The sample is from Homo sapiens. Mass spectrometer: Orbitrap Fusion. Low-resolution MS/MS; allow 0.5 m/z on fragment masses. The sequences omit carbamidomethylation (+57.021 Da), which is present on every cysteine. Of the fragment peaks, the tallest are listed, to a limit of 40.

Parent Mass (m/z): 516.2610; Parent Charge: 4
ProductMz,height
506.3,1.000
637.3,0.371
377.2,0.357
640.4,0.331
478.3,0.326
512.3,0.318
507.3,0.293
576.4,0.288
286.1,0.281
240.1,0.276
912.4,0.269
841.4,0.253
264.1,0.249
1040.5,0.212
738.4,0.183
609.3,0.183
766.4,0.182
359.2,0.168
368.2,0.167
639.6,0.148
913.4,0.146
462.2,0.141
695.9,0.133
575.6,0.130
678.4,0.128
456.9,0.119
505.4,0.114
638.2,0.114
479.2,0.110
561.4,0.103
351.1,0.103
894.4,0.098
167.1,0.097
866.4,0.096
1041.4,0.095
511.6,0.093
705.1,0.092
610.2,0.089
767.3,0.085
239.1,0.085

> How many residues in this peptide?
Residue count: 16.

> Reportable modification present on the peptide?
Yes, the peptide bears a heavy SILAC label on R1, a heavy SILAC label on R12 and a heavy SILAC label on K16.

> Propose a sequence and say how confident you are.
{"R[+10.0083]PLEMEQQQAYR[+10.0083]PEMK[+8.0142]": 0.99}

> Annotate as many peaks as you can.
  286.1 y2
  512.3 y4
  678.4 y5
  841.4 y6
  912.4 y7
  456.9 y7 2+
  1040.5 y8
  264.1 b2
  377.2 b3
  506.3 b4
  637.3 b5
  766.4 b6
  894.4 b7
  359.2 b3-H2O
  478.3 a4
  609.3 a5
  738.4 a6
  866.4 a7
  507.3 b4 isotope
  638.2 b5 isotope
  767.3 b6 isotope
  913.4 y7 isotope
  1041.4 y8 isotope

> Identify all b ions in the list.
b2, b3, b4, b5, b6 and b7.

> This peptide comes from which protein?
Heterogeneous nuclear ribonucleoprotein U-like protein 1 (HNRNPUL1, Q9BUJ2), residues 127 to 142.